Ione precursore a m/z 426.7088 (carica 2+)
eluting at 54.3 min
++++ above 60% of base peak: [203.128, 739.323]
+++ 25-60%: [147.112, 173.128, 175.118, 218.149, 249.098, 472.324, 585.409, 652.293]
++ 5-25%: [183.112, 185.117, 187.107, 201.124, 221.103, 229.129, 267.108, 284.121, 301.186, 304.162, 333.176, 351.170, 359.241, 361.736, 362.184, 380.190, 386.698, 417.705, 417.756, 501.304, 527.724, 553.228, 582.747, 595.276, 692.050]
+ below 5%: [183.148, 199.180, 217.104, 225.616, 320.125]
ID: LSGFDDAK (near certain)
Modifications: none | Precursor error: +0.6 ppm | Backbone bonds with an ion: 6 of 7 | Protein match: Thiamine-monophosphate kinase (thiL, Q6MP56)
Ion assignments:
- 147.112: y1
- 173.128: a2
- 183.112: b2-H2O
- 201.124: b2
- 218.149: y2
- 320.125: GFD internal
- 333.176: y3
- 417.705: precursor-H2O++
- 595.276: y5
- 652.293: y6
- 739.323: y7

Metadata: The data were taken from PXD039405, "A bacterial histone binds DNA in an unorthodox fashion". Sample details: organism: Bdellovibrio bacteriovorus; material: cells; extract: whole cell extract; method: Q Exactive, HCD, 120 min gradient. For digestion, trypsin was used. Fragmentation technique: HCD.